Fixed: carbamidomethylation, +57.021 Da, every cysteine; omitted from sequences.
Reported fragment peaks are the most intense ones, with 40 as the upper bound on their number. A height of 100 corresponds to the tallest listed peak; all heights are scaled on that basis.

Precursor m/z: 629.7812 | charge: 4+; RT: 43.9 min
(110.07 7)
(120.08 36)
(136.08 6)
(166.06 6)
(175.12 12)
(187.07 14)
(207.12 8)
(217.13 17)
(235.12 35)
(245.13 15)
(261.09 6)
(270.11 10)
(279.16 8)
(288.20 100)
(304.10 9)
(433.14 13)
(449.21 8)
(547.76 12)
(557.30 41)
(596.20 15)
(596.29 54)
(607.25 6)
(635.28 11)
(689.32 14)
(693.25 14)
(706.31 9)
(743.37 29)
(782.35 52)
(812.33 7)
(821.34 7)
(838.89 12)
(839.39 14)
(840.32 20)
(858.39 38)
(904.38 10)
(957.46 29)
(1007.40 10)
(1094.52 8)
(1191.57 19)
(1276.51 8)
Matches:
#1 DGMEYPFIGEGEPHVDGEPGDLR | 0.99
Modifications: none; Precursor error: -0.2 ppm; Observed mass: 2515.096 Da; Order not fixed by the main ion series: D1-M3, G9-E10, G11-E12, G17-E18, P19-D21
Explained peaks:
ion	m/z
imm H	110.07
imm F	120.08
imm Y	136.08
y1	175.12
internal-GE	187.07
internal-PH-CO	207.12
internal-PF-CO	217.13
internal-PH	235.12
internal-PF	245.13
internal-ME	261.09
internal-PGD	270.11
y5++	279.16
y2	288.20
b3	304.10
b4	433.14
internal-PHVD	449.21
y10++	547.76
y5	557.30
b5	596.20
y11++	596.29
internal-PHVDGE	635.28
y13++	689.32
b6	693.25
y7	743.37
y15++	782.35
a7	812.33
y16++	838.89
y16++ iso1	839.39
b7	840.32
y8	858.39
y9	957.46
y10	1094.52
y11	1191.57

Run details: The sample analysed here came from Homo sapiens. Protein digestion was performed with trypsin. Frag. method: HCD.